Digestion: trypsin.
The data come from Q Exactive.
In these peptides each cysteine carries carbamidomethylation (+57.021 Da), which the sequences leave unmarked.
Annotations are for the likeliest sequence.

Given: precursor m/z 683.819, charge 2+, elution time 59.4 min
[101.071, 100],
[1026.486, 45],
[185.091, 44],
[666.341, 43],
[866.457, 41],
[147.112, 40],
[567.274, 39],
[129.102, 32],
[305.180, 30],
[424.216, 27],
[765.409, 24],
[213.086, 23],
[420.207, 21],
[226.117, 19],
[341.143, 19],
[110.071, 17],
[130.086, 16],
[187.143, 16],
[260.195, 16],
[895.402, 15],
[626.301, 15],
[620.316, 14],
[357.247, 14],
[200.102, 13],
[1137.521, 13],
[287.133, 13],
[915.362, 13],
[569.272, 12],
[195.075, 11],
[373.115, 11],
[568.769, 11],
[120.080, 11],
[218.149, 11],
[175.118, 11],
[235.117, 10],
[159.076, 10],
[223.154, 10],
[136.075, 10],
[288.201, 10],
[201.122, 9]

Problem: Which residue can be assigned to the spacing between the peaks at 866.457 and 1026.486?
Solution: The interval measures 160.029 and matches cysteine (C) with carbamidomethylation, residue mass 160.031.

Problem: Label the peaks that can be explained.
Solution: [(101.071, "immonium Q"), (120.080, "immonium F"), (129.102, "y1-H2O"), (130.086, "y1-NH3"), (147.112, "y1"), (159.076, "int(SA)"), (185.091, "a2"), (195.075, "b2-H2O"), (201.122, "y2-NH3"), (213.086, "b2"), (218.149, "y2"), (226.117, "int(PQ)"), (305.180, "y3"), (341.143, "b3"), (420.207, "y4"), (567.274, "y5"), (568.769, "y10-H2O++"), (569.272, "y10-H2O++ 13C"), (626.301, "y11++"), (666.341, "y6"), (765.409, "y7"), (866.457, "y8"), (1026.486, "y9"), (1137.521, "y10-NH3")]

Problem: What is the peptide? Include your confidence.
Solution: DPQCTVVFDSAK (confidence 0.99)

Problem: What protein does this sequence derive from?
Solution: Kinesin family member 13B (KIF13B, A0A671XLT9), residues 931 to 942.